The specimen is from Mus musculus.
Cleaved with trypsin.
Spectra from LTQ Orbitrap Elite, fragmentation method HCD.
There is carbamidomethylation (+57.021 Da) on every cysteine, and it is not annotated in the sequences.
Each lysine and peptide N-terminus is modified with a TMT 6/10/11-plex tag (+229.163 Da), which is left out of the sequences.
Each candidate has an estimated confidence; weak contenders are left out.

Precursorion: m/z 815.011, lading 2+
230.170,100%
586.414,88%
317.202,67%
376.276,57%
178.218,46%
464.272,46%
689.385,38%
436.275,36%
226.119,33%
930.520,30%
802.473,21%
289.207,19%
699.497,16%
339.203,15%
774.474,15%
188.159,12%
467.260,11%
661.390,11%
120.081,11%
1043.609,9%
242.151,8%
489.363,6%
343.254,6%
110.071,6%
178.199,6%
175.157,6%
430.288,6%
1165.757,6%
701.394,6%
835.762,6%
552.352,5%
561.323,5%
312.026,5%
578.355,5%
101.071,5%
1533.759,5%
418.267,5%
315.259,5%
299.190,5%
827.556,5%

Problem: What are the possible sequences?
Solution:
  SFPQIQLPLK - confident

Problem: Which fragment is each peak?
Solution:
ion	m/z
imm(Q)	101.071
imm(F)	120.081
internal PQ	226.119
intact tag	230.170
internal QI	242.151
a1	289.207
b1	317.202
internal PQI	339.203
y1	376.276
a2	436.275
b2	464.272
internal PQIQ	467.260
y2	489.363
b3	561.323
y3	586.414
a4	661.390
b4	689.385
y4	699.497
a5	774.474
b5	802.473
y5	827.556
b6	930.520
b7	1043.609
y8	1165.757

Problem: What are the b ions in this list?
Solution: b1, b2, b3, b4, b5, b6 and b7.

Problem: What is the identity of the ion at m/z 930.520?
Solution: m/z 930.520 is labelled b6, which refers to the first 6 residues (SFPQIQ), charge 1+.

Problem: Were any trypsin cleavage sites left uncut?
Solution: No missed cleavages.